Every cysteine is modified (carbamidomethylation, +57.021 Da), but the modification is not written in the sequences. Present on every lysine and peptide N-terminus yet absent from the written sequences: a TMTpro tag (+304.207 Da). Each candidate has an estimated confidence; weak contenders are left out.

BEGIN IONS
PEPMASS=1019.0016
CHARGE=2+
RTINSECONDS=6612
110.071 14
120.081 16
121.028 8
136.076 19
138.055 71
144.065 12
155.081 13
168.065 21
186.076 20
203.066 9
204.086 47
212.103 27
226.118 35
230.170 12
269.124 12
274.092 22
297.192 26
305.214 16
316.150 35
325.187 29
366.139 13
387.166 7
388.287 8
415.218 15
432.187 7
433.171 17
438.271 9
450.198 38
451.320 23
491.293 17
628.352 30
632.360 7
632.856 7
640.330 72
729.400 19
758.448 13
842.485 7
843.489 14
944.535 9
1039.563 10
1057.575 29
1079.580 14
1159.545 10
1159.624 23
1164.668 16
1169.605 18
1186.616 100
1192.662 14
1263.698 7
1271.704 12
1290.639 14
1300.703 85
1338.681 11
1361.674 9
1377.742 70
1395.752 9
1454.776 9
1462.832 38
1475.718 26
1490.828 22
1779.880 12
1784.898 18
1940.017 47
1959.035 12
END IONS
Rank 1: WHTLTNEIPGAVLS(ph)D
Assignment confidence: 0.50
Alternative assignments: WHTLTNELPGAVLS(ph)D (confidence 0.50)
Ion assignments, assuming the first:
491.29: b1
628.35: b2
729.40: b3
842.49: b4
1057.58: b6
1186.62: b7
203.07: y2-H3PO4
316.15: y3-H3PO4
415.22: y4-H3PO4
640.33: y7-H3PO4
1039.56: b6-H2O
226.12: int. PGA
325.19: int. PGAV
438.27: int. PGAVL
110.07: immonium H
305.21: intact tag

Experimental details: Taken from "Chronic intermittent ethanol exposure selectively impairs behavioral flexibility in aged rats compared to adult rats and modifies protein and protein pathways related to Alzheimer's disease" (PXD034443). Taxon: Rattus norvegicus. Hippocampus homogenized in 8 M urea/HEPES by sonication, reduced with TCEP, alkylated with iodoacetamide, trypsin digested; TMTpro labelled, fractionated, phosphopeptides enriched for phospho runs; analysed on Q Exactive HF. Conditions of this sample: material: hippocampus; time: aged (70 weeks old at start); extract: phosphopeptide enrichment; tmt mix: ethanol gavage and water gavage rats; fraction: 4. Proteolytic enzyme: trypsin. Which instrument? Q Exactive HF.